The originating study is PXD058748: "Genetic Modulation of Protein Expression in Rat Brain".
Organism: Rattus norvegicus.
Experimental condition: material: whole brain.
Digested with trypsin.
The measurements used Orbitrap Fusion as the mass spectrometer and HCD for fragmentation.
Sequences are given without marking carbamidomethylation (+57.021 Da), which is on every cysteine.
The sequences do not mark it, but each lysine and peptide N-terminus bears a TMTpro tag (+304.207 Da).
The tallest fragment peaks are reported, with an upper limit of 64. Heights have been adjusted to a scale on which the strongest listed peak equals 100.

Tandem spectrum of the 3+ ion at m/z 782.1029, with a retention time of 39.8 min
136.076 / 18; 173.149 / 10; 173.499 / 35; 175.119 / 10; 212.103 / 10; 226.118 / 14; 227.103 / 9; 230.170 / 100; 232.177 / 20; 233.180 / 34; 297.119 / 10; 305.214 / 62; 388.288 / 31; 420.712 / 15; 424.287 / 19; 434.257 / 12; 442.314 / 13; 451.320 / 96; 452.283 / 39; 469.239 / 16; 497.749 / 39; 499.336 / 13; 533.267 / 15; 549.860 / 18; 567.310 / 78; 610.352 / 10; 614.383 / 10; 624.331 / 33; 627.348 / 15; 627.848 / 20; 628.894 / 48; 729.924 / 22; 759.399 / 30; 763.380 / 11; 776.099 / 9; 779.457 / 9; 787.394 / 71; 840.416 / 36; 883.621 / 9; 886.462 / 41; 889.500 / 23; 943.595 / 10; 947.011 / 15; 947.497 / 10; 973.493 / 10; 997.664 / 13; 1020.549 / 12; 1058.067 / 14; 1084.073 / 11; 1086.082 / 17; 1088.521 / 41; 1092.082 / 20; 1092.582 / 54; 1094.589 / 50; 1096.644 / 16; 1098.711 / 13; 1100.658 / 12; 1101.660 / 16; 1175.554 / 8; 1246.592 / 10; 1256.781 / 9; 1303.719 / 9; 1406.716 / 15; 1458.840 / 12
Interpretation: FDGYVSDSATNKK
Conf.: very strong
PTMs: only the fixed ones; Calculated monoisotopic mass: 2343.2892 Da; Explained intensity: 52%; Bond coverage: 12 of 12; Protein's organism: Rattus norvegicus; Order not shown by the fragments: none
Assigned peaks: 136.08: immonium Y, 305.21: cleaved tag, 424.29: a1, 442.31: y2(2+), 451.32: y1, 452.28: b1, 499.34: y3(2+), 549.86: y4(2+), 567.31: b2, 624.33: b3, 628.89: y6(2+), 729.92: y8(2+), 759.40: a4, 776.10: parent-H2O(3+), 779.46: y9(2+), 787.39: b4, 883.62: y2, 886.46: b5, 889.50: y11(2+), 947.01: y12(2+), 947.50: b12(2+), 973.49: b6, 997.66: y3, 1088.52: b7, 1098.71: y4, 1175.55: b8, 1246.59: b9, 1256.78: y6, 1458.84: y8